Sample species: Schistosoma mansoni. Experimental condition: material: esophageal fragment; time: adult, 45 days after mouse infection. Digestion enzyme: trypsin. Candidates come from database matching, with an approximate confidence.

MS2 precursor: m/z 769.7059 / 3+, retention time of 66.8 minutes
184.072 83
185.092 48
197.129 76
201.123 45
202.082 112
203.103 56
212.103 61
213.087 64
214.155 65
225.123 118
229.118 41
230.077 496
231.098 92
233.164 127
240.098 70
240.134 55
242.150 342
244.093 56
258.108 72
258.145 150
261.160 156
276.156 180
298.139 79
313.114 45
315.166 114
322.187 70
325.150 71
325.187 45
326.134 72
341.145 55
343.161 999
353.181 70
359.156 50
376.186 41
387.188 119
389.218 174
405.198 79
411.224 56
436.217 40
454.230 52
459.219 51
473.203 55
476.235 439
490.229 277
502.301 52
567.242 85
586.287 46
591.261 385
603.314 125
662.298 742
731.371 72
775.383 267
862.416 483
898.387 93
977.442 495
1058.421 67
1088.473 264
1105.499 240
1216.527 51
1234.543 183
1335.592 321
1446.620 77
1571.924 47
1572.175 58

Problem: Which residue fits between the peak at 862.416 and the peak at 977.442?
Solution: gap=115.026; residue=aspartate (D); residue mass=115.027

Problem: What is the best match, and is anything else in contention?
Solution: NDLFLQLQTEQDSLADAEEK
Estimated confidence: 99%

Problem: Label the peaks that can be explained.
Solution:
- 201.123: internal SL
- 202.082: a2
- 203.103: y3^2+
- 213.087: internal TE-H2O
- 214.155: internal LQ-CO
- 229.118: internal DL
- 230.077: b2
- 231.098: internal TE
- 233.164: internal LF-CO
- 240.098: internal EQ-H2O
- 242.150: internal LQ
- 244.093: internal QD
- 258.108: internal EQ
- 258.145: y2-H2O
- 261.160: internal LF
- 276.156: y2
- 315.166: a3
- 325.150: b3-H2O
- 326.134: b3-NH3
- 341.145: internal QTE-H2O
- 343.161: b3
- 359.156: internal QTE
- 376.186: internal DLF
- 387.188: y3-H2O
- 389.218: internal FLQ
- 405.198: y3
- 473.203: b4-NH3
- 476.235: y4
- 490.229: b4
- 502.301: internal LFLQ
- 586.287: b5-NH3
- 591.261: y5
- 603.314: b5
- 662.298: y6
- 731.371: b6
- 775.383: y7
- 862.416: y8
- 977.442: y9
- 1088.473: y10-NH3
- 1105.499: y10
- 1216.527: y11-H2O
- 1234.543: y11
- 1335.592: y12
- 1446.620: y13-NH3